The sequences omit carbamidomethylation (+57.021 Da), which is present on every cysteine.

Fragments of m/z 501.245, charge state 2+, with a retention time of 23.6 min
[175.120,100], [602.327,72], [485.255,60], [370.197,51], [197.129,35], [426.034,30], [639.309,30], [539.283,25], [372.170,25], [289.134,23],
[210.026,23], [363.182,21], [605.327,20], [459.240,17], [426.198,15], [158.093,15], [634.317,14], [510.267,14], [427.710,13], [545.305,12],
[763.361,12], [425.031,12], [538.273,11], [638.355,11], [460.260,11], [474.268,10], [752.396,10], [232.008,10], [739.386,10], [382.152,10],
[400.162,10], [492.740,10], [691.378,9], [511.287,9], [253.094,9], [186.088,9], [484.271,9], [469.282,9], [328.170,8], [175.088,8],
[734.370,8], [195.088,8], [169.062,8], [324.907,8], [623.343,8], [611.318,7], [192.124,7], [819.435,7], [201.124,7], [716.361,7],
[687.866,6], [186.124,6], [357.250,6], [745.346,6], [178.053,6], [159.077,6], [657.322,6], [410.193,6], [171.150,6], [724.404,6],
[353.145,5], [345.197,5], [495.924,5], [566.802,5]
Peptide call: FDHGAALDR
Certainty: almost certain
Competing matches: n/a
Mods: none
Formula: C43H64N14O14
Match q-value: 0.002
Source protein: Peptidase M20 dimerisation domain-containing protein (CHLRE_12g508500v5, A8IKB4)
Residues: 45-53
Protein's organism: Chlamydomonas reinhardtii
Measured neutral mass: 1000.475 Da
Annotation: 175.120 [y1]; 474.268 [y4]; 545.305 [y5]; 602.327 [y6]; 739.386 [y7]; 370.197 [y7(2+)]; 427.710 [y8(2+)]; 400.162 [b3]; 158.093 [y1-NH3]; 382.152 [b3-H2O]; 372.170 [a3]

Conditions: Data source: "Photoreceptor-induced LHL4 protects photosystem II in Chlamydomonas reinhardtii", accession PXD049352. This one is from Chlamydomonas reinhardtii. The digest was prepared with trypsin. These spectra were measured on Orbitrap Exploris 480.